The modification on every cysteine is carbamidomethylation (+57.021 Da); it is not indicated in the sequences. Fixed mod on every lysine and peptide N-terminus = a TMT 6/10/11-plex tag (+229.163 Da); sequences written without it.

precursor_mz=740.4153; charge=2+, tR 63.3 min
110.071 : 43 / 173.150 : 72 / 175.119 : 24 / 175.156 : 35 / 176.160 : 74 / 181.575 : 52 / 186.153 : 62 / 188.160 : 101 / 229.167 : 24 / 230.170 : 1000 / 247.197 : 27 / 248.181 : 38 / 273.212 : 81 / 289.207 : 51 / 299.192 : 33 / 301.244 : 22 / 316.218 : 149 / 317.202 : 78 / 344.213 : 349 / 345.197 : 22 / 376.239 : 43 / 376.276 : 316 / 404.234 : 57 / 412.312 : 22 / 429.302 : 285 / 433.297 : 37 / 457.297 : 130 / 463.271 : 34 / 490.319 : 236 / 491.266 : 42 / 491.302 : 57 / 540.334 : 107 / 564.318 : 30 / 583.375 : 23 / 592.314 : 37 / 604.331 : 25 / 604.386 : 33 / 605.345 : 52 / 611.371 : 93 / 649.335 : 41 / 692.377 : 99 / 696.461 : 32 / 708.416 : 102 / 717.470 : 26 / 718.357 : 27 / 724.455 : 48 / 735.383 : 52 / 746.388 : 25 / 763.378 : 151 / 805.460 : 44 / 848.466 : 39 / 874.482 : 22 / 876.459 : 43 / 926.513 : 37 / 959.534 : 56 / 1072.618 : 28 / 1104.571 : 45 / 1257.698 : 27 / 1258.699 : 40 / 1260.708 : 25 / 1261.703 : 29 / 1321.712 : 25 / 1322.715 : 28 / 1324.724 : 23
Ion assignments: 230.170 intact tag, 316.218 a1, 344.213 b1, 376.276 y1, 429.302 a2, 433.297 y2, 457.297 b2, 490.319 y3, 540.334 b3-64, 604.331 b3, 605.345 y4, 611.371 b4-64, 692.377 y5, 708.416 precursor-64^2, 724.455 b5-64, 805.460 y6, 926.513 b7-64, 959.534 y8-64, 1072.618 y9-64
Candidates:
- NIM[Oxidation]ALSDGGK [0.99]
Intensity explained: 62% | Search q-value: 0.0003 | Protein: Calbindin (Calb1, P12658) | Protein positions: 237-246 | Taxon: Mus musculus | Residues the ladder does not order: none
Likely also present: SSSTGNLLDK (2+), giving 404.234 b2, 491.266 b3, 491.302 y2, 592.314 b4, 604.386 y3, 649.335 b5, 717.470 y4, 763.378 b6, 876.459 b7, 1104.571 b9

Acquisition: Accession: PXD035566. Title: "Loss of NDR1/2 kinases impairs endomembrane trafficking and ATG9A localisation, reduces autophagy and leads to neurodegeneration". This sample is of Mus musculus origin. Hippocampus lysis, trypsin digestion, TMT 10-plex labelling, pooling, C18 cleanup, sequential TiO2/Fe-NTA phosphoenrichment (flow-through for total proteome), high-pH reversed-phase fractionation; DDA on Orbitrap Eclipse with HCD MS2 or SPS MS3. Recorded for this sample: strain: C57BL/6J background; material: hippocampus; time: postnatal day 20; extract: total proteome (phospho-enrichment flow-through), high-pH reversed-phase fraction; tmt mix: 5 control and 5 Ndr1/2 double knockout hippocampi; fraction: high-pH fraction 4. The protease here was trypsin. Instrument used: Orbitrap Eclipse. Fragmentation used: HCD.